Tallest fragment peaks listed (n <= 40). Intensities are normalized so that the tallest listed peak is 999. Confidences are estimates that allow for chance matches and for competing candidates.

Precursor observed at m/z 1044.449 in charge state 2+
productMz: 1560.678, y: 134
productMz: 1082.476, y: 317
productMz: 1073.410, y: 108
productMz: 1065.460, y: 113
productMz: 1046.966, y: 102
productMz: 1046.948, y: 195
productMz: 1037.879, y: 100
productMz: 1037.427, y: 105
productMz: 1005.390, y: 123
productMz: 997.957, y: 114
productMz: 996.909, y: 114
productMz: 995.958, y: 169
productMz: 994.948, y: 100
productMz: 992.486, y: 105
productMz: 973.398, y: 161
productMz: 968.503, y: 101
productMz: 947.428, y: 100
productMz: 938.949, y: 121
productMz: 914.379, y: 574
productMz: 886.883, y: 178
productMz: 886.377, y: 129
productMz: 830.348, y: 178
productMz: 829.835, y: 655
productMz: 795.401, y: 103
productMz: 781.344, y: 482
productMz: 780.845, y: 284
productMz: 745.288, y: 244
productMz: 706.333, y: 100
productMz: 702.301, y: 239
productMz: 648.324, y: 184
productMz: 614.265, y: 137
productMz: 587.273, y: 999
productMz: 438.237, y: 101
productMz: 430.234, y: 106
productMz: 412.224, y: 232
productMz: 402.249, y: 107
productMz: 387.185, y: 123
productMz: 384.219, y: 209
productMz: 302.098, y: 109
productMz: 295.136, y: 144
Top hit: QSTIPQS[Phospho]PSPAPDDPEEGR
Estimated probability: 50%
Other contenders: QSTIPQSPS[Phospho]PAPDDPEEGR - 40%
Organism: Homo sapiens; Measured neutral mass: 2086.883 Da
Matched peaks (first sequence):
productMz: 1560.678, y: 134, ion: y(15)-H3PO4
productMz: 1082.476, y: 317, ion: y(10)
productMz: 1073.410, y: 108, ion: unknown
productMz: 1065.460, y: 113, ion: y(10)-NH3
productMz: 1046.966, y: 102, ion: unknown
productMz: 1046.948, y: 195, ion: unknown
productMz: 1037.879, y: 100, ion: unknown
productMz: 1037.427, y: 105, ion: unknown
productMz: 1005.390, y: 123, ion: unknown
productMz: 997.957, y: 114, ion: unknown
productMz: 996.909, y: 114, ion: unknown
productMz: 995.958, y: 169, ion: unknown
productMz: 994.948, y: 100, ion: unknown
productMz: 992.486, y: 105, ion: unknown
productMz: 973.398, y: 161, ion: unknown
productMz: 968.503, y: 101, ion: unknown
productMz: 947.428, y: 100, ion: unknown
productMz: 938.949, y: 121, ion: unknown
productMz: 914.379, y: 574, ion: y(8)
productMz: 886.883, y: 178, ion: y(16)^2+ M+1
productMz: 886.377, y: 129, ion: y(16)^2+
productMz: 830.348, y: 178, ion: unknown
productMz: 829.835, y: 655, ion: y(15)^2+
productMz: 795.401, y: 103, ion: unknown
productMz: 781.344, y: 482, ion: y(15)-H3PO4^2+ M+1
productMz: 780.845, y: 284, ion: y(15)-H3PO4^2+
productMz: 745.288, y: 244, ion: unknown
productMz: 706.333, y: 100, ion: unknown
productMz: 702.301, y: 239, ion: y(6)
productMz: 648.324, y: 184, ion: unknown
productMz: 614.265, y: 137, ion: unknown
productMz: 587.273, y: 999, ion: y(5)
productMz: 438.237, y: 101, ion: unknown
productMz: 430.234, y: 106, ion: b(4)
productMz: 412.224, y: 232, ion: b(4)-H2O
productMz: 402.249, y: 107, ion: unknown
productMz: 387.185, y: 123, ion: unknown
productMz: 384.219, y: 209, ion: unknown
productMz: 302.098, y: 109, ion: unknown
productMz: 295.136, y: 144, ion: unknown

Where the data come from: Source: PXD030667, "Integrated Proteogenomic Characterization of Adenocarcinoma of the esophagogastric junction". The origin of the sample is Homo sapiens. Digest: trypsin. MS/MS acquired on autoflex.